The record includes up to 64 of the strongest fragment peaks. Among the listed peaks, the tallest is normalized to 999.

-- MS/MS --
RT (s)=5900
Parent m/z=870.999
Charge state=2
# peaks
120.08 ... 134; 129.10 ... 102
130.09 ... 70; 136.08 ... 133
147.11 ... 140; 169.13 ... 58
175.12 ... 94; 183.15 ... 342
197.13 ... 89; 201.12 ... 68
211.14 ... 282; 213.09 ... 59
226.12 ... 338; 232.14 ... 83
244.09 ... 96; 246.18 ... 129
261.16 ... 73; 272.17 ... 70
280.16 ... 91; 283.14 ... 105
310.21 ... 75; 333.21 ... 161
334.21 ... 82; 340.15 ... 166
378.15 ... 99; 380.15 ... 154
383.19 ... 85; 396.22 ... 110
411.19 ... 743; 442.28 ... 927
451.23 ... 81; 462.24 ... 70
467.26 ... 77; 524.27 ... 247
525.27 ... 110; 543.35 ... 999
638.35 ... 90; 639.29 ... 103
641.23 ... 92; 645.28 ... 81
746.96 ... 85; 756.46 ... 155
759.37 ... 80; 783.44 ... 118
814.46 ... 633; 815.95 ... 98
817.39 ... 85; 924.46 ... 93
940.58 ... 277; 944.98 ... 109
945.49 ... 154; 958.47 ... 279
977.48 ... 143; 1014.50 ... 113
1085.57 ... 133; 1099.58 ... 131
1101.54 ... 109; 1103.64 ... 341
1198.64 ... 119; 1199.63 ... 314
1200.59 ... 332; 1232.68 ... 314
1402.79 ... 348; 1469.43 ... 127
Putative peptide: LPQGLQ[Deamidated]YALNVPISVK
Probability correct: 99%
Elemental formula: C81H133N19O23
Matched intensity: 49%
Backbone bonds with an ion: 13 of 15
Neutral mass: 1739.983 Da
Fragment ions: y5 = 543.35, y15^2 = 814.46, y13 = 1402.79, a2 = 183.15, y10 = 1103.64, int PQ = 226.12, y11 = 1232.68, b2 = 211.14, y9 = 940.58, y3 = 333.21, y7 = 756.46, y1 = 147.11, Y immonium = 136.08, b10 = 1099.58, y2 = 246.18, b11 = 1198.64, int PQGLQ[Deamidated] = 525.27, b4 = 396.22, int PQG = 283.14, y1-18 = 129.10, b6 = 638.35, int VP = 197.13, int VPI = 310.21, int YALN = 462.24, y1-17 = 130.09, int IS = 201.12, int VP-28 = 169.13

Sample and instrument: Organism(s): Homo sapiens. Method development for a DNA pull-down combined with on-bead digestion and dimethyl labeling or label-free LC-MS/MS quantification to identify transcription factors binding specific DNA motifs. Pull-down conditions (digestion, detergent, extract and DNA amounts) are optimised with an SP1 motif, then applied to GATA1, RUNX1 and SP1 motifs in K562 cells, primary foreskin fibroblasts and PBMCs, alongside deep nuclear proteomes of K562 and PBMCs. Experimental condition: method: label-free. Digestion enzyme: trypsin. Precursors were fragmented using HCD.